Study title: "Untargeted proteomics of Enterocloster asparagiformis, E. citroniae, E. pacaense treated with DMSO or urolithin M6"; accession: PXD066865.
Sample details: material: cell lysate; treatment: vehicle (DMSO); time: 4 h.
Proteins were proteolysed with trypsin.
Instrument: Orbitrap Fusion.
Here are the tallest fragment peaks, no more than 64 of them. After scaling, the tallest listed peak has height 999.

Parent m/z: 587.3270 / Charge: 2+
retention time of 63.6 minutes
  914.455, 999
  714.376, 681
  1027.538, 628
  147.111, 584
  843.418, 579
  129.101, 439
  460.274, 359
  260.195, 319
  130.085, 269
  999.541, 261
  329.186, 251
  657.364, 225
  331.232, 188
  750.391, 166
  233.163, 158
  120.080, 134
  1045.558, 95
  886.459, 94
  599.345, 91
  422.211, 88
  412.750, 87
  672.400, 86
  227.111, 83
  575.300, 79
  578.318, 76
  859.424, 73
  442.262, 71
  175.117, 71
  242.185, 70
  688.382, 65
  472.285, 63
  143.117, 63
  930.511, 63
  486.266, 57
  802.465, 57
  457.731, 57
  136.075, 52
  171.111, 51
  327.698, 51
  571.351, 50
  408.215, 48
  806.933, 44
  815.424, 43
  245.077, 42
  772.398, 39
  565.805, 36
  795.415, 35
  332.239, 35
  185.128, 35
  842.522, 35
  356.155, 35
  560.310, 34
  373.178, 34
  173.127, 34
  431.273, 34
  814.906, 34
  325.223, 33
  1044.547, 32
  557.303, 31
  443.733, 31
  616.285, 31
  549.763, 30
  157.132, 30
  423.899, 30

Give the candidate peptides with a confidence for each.
* SREIIDEALK (confident)

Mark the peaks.
* 914.46 = b8
* 714.38 = b6
* 1027.54 = b9
* 147.11 = y1
* 843.42 = b7
* 129.10 = y1-18
* 460.27 = y4
* 260.20 = y2
* 130.09 = y1-17
* 999.54 = a9
* 331.23 = y3
* 886.46 = a8
* 599.35 = b5
* 422.21 = b7^2
* 227.11 = b2-17
* 575.30 = y5
* 578.32 = precursor-18^2
* 442.26 = y4-18
* 242.19 = y2-18
* 688.38 = y6
* 930.51 = y8
* 486.27 = b4
* 457.73 = b8^2
* 571.35 = a5
* 815.42 = a7
* 245.08 = int(DE)
* 185.13 = int(AL)
* 356.16 = b3-17
* 373.18 = b3
* 157.13 = int(AL-28)

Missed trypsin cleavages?
1 missed, following R2.